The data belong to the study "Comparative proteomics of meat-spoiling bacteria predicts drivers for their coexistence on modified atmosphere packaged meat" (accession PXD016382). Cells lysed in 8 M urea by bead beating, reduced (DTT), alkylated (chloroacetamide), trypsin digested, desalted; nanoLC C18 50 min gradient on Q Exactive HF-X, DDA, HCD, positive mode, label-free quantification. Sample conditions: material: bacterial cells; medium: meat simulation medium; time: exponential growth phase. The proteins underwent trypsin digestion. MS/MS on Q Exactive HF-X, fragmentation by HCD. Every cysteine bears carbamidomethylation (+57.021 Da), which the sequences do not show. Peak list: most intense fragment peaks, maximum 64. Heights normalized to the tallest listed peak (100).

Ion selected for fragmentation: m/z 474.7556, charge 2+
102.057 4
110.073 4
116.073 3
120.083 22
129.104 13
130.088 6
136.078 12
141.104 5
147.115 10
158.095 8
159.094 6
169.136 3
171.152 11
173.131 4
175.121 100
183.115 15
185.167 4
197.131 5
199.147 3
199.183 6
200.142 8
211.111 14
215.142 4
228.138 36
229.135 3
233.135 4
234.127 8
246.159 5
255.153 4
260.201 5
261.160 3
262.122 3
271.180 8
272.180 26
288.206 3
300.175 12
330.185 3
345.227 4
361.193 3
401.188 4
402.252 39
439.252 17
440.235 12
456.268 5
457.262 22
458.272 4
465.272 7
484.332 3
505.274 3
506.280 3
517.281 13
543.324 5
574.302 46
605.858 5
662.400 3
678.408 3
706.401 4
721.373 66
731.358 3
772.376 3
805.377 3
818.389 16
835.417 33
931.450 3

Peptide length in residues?
Number of residues: 9.

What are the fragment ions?
- 175.12: y1
- 721.37: y7
- 574.30: y6
- 402.25: y4
- 228.14: b2
- 835.42: y8
- 120.08: immonium F
- 818.39: y8-NH3
- 211.11: b2-NH3
- 517.28: y5
- 234.13: internal-NF-CO
- 158.10: y1-NH3
- 200.14: a2
- 246.16: y2
- 345.23: y3
- 361.19: y7^2
- 229.14: y2-NH3
- 262.12: internal-NF

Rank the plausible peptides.
INFGDGVAR
Reliability: firm

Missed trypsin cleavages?
Zero missed sites.